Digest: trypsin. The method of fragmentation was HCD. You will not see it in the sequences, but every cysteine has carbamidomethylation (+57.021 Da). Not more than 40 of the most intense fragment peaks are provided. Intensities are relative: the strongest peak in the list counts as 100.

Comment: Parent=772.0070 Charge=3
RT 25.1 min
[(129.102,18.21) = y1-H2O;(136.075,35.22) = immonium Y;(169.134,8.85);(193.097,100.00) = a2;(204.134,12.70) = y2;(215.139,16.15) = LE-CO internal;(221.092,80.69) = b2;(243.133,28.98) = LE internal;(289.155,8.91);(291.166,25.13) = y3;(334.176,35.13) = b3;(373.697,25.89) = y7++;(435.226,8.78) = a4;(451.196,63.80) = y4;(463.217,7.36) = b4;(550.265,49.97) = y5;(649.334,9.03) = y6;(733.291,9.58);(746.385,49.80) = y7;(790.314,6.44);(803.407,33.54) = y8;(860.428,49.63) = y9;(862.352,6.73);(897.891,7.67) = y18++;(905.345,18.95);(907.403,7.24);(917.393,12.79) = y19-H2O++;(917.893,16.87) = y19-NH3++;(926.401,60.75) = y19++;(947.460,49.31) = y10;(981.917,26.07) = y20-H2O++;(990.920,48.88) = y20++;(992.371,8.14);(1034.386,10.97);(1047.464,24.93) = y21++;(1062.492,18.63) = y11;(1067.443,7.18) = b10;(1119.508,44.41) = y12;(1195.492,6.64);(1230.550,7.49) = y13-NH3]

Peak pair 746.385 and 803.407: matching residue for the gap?
Delta = 57.022; match: glycine (G) (residue mass 57.021).

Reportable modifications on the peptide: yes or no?
No modification to report.

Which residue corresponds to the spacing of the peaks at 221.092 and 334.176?
A difference of 113.084 is observed; it matches leucine or isoleucine (L/I), residue mass 113.084.

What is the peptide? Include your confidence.
* GYLEGGKDSCQGDSGGPVVCSGK - 0.99

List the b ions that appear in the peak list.
b2, b3, b4 and b10.

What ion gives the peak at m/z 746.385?
For m/z 746.385, the assignment is y7: the last 7 residues (PVVCSGK), charge 1+.

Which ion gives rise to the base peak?
The ion a2 gives the peak at m/z 193.097; it corresponds to the first 2 residues (GY), charge 1+, minus CO.

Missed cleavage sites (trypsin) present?
Missed sites: 1, after K7.